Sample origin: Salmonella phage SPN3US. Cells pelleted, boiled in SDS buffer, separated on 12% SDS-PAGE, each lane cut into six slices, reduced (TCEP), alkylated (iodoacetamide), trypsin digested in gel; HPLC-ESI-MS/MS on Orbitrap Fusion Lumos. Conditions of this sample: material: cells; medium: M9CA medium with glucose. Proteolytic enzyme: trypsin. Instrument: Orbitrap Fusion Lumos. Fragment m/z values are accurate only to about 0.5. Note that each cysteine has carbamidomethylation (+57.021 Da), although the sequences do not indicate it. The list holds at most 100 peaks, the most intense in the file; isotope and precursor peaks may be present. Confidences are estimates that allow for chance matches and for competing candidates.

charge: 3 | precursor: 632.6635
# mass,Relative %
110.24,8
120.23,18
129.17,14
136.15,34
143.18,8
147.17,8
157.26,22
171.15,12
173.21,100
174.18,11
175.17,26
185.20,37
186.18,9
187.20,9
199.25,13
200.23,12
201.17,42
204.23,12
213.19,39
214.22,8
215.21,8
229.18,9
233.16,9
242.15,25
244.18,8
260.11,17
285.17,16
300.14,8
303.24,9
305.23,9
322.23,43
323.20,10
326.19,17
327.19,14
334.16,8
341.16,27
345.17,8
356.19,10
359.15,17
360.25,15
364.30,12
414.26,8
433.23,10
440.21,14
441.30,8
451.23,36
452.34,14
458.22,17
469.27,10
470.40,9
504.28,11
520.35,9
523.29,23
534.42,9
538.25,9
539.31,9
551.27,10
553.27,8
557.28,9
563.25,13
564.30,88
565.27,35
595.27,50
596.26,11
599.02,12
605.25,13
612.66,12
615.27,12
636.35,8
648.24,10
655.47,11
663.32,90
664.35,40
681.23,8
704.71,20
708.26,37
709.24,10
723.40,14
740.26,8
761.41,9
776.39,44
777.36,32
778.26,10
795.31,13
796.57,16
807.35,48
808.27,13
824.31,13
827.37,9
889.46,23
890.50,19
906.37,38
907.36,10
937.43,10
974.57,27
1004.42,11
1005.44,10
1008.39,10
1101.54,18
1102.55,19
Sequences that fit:
  TVYSTENPDLLVLEFR | firm, 99%
Modified residues: none | Elemental formula: C86H134N20O28 | Precursor mass error: +0.5 ppm | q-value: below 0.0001 | Order not shown by the fragments: T1-V2, S4-E6, P8-D9, L13-E14
Matched peaks: 175.17 y1 | 322.23 y2 | 564.30 y4 | 663.32 y5 | 776.39 y6 | 889.46 y7 | 1101.54 y9 | 551.27 y9^2+ | 201.17 b2 | 364.30 b3 | 681.23 b6 | 795.31 b7 | 504.28 b9^2+ | 173.21 a2 | 433.23 b4-H2O or y3-H2O | 451.23 y3 or b4 | 723.40 y12^2+ or b13^2+ | 120.23 immonium F | 136.15 immonium Y | 565.27 y4 isotope | 664.35 y5 isotope